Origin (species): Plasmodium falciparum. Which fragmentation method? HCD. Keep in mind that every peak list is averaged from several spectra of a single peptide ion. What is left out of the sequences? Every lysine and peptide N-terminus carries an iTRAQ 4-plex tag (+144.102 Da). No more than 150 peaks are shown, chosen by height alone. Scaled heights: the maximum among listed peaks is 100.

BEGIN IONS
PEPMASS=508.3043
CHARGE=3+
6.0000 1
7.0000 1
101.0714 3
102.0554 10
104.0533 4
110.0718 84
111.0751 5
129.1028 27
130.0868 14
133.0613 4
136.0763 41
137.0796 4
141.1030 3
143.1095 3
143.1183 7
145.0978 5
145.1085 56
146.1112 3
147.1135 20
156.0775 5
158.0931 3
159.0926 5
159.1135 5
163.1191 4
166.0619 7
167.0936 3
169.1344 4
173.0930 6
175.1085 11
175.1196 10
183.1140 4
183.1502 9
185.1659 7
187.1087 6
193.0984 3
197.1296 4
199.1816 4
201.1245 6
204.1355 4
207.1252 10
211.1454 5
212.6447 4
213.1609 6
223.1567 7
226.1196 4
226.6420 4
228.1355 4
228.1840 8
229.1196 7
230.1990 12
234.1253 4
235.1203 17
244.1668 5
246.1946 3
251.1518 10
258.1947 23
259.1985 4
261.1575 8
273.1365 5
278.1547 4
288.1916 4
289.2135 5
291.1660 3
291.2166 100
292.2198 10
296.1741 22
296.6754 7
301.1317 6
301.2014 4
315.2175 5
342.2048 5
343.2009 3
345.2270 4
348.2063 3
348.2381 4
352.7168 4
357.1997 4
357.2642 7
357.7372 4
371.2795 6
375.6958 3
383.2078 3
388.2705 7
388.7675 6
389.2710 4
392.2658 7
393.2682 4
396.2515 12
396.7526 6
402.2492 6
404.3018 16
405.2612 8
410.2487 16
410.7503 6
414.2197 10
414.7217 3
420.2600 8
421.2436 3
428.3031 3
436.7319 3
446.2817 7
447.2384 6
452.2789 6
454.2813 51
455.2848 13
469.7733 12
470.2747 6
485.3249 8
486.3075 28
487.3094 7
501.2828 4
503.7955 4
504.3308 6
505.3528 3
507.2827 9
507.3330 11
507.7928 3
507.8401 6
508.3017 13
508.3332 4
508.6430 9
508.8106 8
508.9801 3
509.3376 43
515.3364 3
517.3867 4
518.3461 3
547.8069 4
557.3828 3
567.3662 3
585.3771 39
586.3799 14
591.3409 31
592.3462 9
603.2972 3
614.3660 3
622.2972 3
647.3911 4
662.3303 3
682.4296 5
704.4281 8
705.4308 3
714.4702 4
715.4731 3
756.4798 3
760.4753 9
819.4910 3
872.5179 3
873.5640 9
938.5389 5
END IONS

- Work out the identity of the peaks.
    291.2166 y1
  454.2813 y2
  591.3409 y3
  296.1741 y3++
  704.4281 y4
  352.7168 y4++
  421.2436 y5++
  938.5389 y6
  469.7733 y6++
  258.1947 b1
  357.2642 b2
  486.3075 b3
  585.3771 b4
  682.4296 b5
  819.4910 b6
  410.2487 b6++
  567.3662 b4-H2O
  230.1990 a1
  557.3828 a4
  508.3017 precursor+++
  169.1344 int. VP-CO
  197.1296 int. VP
  201.1245 int. VE-CO
  207.1252 int. PH-CO
  223.1567 int. HI-CO
  229.1196 int. VE
  235.1203 int. PH
  251.1518 int. HI
  273.1365 int. HY-CO
  301.1317 int. HY
  348.2063 int. PHI
  414.2197 int. IHY
  102.0554 Imm-E
  110.0718 Imm-H
  136.0763 Imm-Y
  145.1085 intact tag
  111.0751 Imm-H M+1
  137.0796 Imm-Y M+1
  146.1112 intact tag M+1
  259.1985 b1 M+1
  292.2198 y1 M+1
  296.6754 y3++ M+1
  410.7503 b6++ M+1
  455.2848 y2 M+1
  470.2747 y6++ M+1
  487.3094 b3 M+1
  508.6430 precursor+++ M+1
  508.9801 precursor+++ M+2
  586.3799 b4 M+1
  592.3462 y3 M+1
  705.4308 y4 M+1

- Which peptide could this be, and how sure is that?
  IVEVPHIHYK 99%